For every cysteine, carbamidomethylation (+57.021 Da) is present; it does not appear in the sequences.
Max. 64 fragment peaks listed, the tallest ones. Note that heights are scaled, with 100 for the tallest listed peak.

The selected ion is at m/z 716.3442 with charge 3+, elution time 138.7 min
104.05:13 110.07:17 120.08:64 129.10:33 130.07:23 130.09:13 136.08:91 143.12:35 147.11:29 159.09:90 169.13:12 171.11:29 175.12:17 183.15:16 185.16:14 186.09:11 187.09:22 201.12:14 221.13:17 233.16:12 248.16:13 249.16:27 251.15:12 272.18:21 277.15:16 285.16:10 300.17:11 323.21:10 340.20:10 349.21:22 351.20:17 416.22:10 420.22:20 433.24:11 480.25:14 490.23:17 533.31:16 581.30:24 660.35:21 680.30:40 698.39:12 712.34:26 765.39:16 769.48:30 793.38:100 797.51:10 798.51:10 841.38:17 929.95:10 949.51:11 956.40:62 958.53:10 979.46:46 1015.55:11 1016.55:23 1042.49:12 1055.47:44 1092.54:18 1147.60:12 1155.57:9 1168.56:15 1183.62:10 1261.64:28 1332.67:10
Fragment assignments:
- y(1), 147.11
- y(2), 248.16
- y(3), 349.21
- y(4), 480.25
- y(5), 581.30
- y(6), 712.34
- y(7), 841.38
- y(8), 956.40
- y(9), 1055.47
- y(10), 1168.56
- b(2), 251.15
- b(6), 680.30
- b(7), 793.38
- b(8), 979.46
- b(8)^2+, 490.23
- b(9), 1092.54
- y(1)-H2O, 129.10
- y(1)-NH3, 130.09
- a(7), 765.39
- int. GI-CO, 143.12
- int. GI, 171.11
- int. IW-CO, 272.18
- int. NGI, 285.16
- int. IW, 300.17
- imm M, 104.05
- imm H, 110.07
- imm W, 159.09
Peptide call: IHEENGIWLVDEMTMTTK
Match probability: 99%
Mods: none | Theoretical neutral mass: 2146.0075 Da | Precursor error: +1.5 ppm | Matched intensity: 54% | Backbone bonds with an ion: 13 of 17 | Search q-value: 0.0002

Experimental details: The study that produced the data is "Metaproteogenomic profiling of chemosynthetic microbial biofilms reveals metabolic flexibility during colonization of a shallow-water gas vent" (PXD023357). Recorded for this sample: organism: microbial mat metagenome (Epsilon- and Gammaproteobacteria); material: filamentous microbial biofilm; setting: shallow-water marine gas vent, about 3 m depth; extract: total protein, Laemmli buffer and urea, in-gel trypsin digest; method: label-free nanoLC-MS/MS, C18, Q Exactive HF, data-dependent acquisition. Digestion: trypsin.